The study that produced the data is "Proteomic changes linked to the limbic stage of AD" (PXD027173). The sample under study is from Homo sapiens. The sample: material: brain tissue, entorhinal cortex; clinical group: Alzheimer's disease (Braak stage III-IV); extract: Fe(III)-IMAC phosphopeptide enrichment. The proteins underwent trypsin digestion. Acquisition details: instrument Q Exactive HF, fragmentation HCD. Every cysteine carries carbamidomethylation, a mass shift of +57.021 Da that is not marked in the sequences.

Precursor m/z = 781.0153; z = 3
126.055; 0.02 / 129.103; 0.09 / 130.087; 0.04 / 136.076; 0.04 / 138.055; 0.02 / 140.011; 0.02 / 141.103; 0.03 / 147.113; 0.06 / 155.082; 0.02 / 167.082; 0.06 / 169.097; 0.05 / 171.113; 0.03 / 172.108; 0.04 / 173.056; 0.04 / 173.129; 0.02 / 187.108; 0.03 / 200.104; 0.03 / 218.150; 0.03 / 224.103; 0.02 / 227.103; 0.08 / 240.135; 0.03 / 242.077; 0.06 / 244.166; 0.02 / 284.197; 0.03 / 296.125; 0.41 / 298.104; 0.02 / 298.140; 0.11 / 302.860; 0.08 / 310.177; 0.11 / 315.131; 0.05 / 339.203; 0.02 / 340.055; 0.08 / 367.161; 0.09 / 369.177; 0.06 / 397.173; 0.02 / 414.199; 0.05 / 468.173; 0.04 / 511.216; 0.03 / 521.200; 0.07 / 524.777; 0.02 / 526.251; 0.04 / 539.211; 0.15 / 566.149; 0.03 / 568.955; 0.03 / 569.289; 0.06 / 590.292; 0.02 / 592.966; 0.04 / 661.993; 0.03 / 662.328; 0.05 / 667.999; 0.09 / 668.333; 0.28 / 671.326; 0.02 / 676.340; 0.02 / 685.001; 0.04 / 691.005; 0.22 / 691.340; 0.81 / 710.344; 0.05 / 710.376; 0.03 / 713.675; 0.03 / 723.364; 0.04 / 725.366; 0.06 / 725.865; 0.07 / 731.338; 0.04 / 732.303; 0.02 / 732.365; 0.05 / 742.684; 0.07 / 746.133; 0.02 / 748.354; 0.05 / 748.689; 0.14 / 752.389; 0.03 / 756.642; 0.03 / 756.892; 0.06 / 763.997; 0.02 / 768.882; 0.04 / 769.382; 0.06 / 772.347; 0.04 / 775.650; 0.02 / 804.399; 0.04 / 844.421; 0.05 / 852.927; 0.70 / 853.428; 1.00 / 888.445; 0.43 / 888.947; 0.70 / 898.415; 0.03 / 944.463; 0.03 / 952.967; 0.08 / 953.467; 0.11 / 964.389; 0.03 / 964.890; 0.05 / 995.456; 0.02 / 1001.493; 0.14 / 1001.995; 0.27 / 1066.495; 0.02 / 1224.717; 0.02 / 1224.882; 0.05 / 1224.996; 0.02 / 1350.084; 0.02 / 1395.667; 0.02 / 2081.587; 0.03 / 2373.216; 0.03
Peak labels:
y1 +K	147.11
y2 +Y	310.18
y4 +SE	526.25
y6 +AL	710.38
y12^2+	725.37
y13^2+ +S	768.88
y14^2+ +A	804.40
y15^2+ +P	852.93
y16^2+ +A	888.45
y17^2+ +E	952.97
y18^2+ +P	1001.49
y18^3+	668.00
b2 +DG	173.06
b3 +S(+79.97)	340.06
b5 +PE	566.15
y1-H2O	129.10
y1-NH3	130.09
y11-NH3^2+	668.33
y15-NH3^2+	844.42
b3-H3PO4	242.08
b5-H3PO4	468.17
b6-H3PO4	539.21
precursor-H3PO4^3+	748.35
internal APA	240.14
internal VAL	284.20
internal PEA	298.14
internal EAPA	369.18
imm. Y	136.08
y12^2+ isotope	725.87
y13^2+ isotope	769.38
y15^2+ isotope	853.43
y16^2+ isotope	888.95
y17^2+ isotope	953.47
y18^2+ isotope	1002.00
Best hit: DGS(+79.97)PEAPASPEREEVALSEYK
Assignment confidence: firm
Modified residues: phosphorylation on S3; Precursor error: +3.5 ppm; Backbone bonds with an ion: 12 of 20; Protein's organism: Homo sapiens; Precursor neutral mass: 2340.024 Da; Residues the ladder does not order: D1-G2, P10-V15, A16-L17, S18-E19